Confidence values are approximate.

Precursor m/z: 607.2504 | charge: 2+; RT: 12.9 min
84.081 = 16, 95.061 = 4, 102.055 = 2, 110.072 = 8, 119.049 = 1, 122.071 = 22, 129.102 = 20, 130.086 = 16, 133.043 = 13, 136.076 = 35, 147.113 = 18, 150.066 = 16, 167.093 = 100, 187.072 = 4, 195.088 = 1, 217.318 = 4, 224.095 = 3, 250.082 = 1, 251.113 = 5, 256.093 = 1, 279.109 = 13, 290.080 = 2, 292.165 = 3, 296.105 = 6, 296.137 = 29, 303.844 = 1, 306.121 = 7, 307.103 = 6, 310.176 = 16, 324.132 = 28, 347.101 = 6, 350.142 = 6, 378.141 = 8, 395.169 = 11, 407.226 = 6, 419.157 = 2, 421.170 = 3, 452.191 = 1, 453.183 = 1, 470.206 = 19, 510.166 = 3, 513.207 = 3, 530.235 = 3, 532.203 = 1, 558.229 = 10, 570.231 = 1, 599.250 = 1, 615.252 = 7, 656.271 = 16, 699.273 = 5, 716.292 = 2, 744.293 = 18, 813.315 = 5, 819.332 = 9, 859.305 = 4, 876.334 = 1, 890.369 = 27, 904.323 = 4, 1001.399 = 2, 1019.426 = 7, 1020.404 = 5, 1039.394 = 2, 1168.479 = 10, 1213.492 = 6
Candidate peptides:
* [Carbamidomethyl]-HEAYGEC[Carbamidomethyl]YK (more likely than not, 65%)
* H[Carbamidomethyl]EAYGEC[Carbamidomethyl]YK (less likely, 25%)
The doubt is over which residue is modified.
Precursor neutral mass: 1212.486 Da
Matched peaks, taking the likeliest candidate:
147.113 → y1
310.176 → y2
470.206 → y3
599.250 → y4
656.271 → y5
819.332 → y6
890.369 → y7
195.088 → b1
324.132 → b2
395.169 → b3
558.229 → b4
615.252 → b5
744.293 → b6
904.323 → b7
129.102 → y1-H2O
130.086 → y1-NH3
292.165 → y2-H2O
453.183 → y3-NH3
1001.399 → y8-H2O
306.121 → b2-H2O
167.093 → a1
296.137 → a2
530.235 → a4
876.334 → a7
1213.492 → parent
187.072 → int GE
290.080 → int EC[Carbamidomethyl]
347.101 → int GEC[Carbamidomethyl]
421.170 → int EAYG
510.166 → int YGEC[Carbamidomethyl]
84.081 → immonium K-NH3
102.055 → immonium E
110.072 → immonium H
133.043 → immonium C(cam)
136.076 → immonium Y

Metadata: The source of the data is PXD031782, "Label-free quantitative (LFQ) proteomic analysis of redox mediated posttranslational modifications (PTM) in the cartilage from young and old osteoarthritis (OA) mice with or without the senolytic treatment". The sample analysed here came from Mus musculus. The sample: strain: C57BL/6; material: knee joint cartilage; health: osteoarthritis (anterior cruciate ligament transection). The sample was digested using trypsin. Data acquired on Q Exactive HF.